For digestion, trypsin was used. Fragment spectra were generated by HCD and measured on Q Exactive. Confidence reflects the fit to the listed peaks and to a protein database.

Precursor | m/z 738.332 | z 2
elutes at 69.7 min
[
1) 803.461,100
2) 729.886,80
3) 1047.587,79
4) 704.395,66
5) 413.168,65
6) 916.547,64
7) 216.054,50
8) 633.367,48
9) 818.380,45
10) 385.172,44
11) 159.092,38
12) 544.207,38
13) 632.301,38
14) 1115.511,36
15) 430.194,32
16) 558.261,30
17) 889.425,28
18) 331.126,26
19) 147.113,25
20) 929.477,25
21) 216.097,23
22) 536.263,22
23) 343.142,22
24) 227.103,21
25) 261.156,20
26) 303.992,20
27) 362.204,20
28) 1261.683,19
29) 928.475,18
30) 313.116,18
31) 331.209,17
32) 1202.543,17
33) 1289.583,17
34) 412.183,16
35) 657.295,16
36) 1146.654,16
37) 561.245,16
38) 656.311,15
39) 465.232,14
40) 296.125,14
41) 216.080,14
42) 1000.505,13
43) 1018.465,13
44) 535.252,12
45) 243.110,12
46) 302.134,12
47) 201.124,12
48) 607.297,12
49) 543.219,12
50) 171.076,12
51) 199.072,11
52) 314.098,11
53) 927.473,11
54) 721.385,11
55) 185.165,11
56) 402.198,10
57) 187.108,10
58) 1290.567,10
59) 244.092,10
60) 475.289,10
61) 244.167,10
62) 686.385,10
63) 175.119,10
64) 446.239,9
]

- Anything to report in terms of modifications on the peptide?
  No.

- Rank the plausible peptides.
  WSSPEAWADDVGR - firm

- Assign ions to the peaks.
  175.119 = y1 +R, 331.209 = y3 +VG, 446.239 = y4 +D, 632.301 = y6 +AD, 818.380 = y7 +W, 889.425 = y8 +A, 1018.465 = y9 +E, 1115.511 = y10 +P, 558.261 = y10++, 1202.543 = y11 +S, 1289.583 = y12 +S, 343.142 = b3-H2O, 385.172 = int SPEA, 159.092 = Imm-W
Another precursor seems to contribute: QSDVMIVAGTLTNK, charge 2, m/z 738.89; its peaks: 147.113 = y1, 216.097 = b2, 261.156 = y2, 331.126 = b3, 362.204 = y3, 430.194 = b4, 475.289 = y4, 704.395 = y7, 803.461 = y8, 916.547 = y9, 1047.587 = y10, 1146.654 = y11, 1261.683 = y12